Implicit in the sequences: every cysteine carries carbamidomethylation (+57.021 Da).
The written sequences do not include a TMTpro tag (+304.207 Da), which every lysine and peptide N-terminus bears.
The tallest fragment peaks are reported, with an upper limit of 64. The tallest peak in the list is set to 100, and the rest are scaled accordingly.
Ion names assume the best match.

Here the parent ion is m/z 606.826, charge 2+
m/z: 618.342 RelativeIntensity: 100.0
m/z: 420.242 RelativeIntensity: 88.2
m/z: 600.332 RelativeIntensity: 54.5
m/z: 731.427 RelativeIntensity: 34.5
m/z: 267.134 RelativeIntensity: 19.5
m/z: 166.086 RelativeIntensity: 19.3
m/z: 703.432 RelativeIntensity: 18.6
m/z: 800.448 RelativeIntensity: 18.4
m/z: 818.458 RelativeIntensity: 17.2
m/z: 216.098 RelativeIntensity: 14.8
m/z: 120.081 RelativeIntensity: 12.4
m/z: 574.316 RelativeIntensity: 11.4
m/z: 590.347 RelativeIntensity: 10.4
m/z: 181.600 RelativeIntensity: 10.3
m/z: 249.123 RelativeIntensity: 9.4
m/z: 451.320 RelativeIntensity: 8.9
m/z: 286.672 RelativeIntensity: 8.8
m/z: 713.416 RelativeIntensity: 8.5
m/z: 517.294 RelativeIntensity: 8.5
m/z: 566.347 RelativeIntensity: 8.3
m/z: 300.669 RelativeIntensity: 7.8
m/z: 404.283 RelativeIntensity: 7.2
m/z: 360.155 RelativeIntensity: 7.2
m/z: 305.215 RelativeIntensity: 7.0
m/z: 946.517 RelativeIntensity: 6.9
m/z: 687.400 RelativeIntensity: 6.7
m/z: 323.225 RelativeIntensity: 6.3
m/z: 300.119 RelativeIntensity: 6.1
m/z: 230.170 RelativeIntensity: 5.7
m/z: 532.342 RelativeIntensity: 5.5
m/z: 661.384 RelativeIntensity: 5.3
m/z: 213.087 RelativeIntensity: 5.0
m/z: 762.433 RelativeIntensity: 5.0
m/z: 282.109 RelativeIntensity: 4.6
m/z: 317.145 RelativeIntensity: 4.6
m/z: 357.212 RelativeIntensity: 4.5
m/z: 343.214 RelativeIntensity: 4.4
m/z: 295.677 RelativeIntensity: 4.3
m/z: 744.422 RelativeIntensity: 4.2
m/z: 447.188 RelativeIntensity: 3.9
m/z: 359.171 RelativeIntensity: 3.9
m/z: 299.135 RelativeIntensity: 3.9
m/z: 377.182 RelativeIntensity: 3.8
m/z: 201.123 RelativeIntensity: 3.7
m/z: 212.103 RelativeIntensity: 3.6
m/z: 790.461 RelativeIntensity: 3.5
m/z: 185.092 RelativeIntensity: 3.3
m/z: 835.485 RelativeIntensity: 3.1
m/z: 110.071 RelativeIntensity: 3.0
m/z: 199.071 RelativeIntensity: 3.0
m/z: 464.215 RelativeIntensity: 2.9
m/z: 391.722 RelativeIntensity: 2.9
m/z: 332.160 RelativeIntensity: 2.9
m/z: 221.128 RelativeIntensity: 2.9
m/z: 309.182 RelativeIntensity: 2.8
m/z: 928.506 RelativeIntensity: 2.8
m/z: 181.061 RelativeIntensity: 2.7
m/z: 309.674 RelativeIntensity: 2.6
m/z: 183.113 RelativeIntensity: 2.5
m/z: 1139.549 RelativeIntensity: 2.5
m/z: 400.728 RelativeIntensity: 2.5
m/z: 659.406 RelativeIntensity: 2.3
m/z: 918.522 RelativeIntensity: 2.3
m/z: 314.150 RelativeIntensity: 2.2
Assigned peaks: 120.081: imm. F, 166.086: y1, 183.113: int IS-H2O, 201.123: int IS, 216.098: int SQ, 249.123: y2-H2O, 267.134: y2, 299.135: int SQT-H2O, 305.215: intact tag, 317.145: int SQT, 377.182: y3-H2O, 420.242: b1, 464.215: y4-H2O, 517.294: b2, 590.347: a3, 600.332: b3-H2O, 618.342: b3, 703.432: a4, 713.416: b4-H2O, 731.427: b4, 790.461: a5, 800.448: b5-H2O, 818.458: b5, 918.522: a6, 928.506: b6-H2O, 946.517: b6
Top hit: DPTISQTF
Posterior probability: 99%
Modifications: only the fixed ones | Elemental formula: C48[13C]7H86N10[15N]2O18 | Calculated monoisotopic mass: 1211.6359 Da | Bond coverage: 7 of 7 | Precursor neutral mass: 1211.637 Da | Termini: one end was not made by the enzyme

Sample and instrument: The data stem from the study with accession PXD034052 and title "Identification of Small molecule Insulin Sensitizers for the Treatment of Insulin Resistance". organism=Mus musculus. Sample conditions: multiplex: pooled TMTpro-16plex channels of mixed experimental conditions. Proteins were cut into peptides with trypsin. Data were collected with HCD fragmentation on Orbitrap Eclipse.